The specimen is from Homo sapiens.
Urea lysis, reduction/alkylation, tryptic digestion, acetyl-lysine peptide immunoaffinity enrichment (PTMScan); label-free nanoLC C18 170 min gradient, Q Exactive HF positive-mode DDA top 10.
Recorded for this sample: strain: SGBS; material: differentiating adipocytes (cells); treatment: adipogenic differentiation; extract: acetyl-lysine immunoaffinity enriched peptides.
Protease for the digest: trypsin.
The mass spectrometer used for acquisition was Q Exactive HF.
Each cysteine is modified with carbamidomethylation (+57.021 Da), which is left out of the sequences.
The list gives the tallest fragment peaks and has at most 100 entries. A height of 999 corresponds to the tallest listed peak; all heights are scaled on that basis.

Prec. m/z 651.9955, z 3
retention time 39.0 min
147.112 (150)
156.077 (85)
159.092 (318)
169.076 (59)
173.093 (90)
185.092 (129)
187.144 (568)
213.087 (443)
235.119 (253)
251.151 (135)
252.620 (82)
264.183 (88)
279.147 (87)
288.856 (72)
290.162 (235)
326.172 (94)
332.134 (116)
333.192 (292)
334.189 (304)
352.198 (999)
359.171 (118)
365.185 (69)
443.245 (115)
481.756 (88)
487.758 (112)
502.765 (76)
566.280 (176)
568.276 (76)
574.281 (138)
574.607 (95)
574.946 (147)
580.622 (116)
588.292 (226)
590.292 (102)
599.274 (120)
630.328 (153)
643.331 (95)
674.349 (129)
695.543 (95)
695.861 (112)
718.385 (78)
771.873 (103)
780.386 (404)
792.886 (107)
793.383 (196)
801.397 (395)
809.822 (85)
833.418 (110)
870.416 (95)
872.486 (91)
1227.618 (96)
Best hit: TLHPDLGTDK(+43.01)DKEQWK
Reliability: 85%
Not ruled out: none close
Modified residues: carbamylation on K10
Monoisotopic mass: 1952.9592 Da
Precursor mass error: +2.8 ppm
Explained intensity: 52%
Backbone bonds with an ion: 9 of 15
Protein match: L-lactate dehydrogenase A chain (LDHA, P00338)
Position in protein: 213-228
Annotated peaks:
y1: 147.112
immonium W: 159.092
internal PD-CO: 185.092
a2: 187.144
internal PD: 213.087
internal HP: 235.119
internal LH: 251.151
internal PDL: 326.172
y2: 333.192
b3-H2O: 334.189
b3: 352.198
y7 2+: 502.765
y4: 590.292
y11 2+: 695.861
y5: 718.385
y13-H2O 2+: 792.886
y13-NH3 2+: 793.383
y6: 833.418
y14 2+: 870.416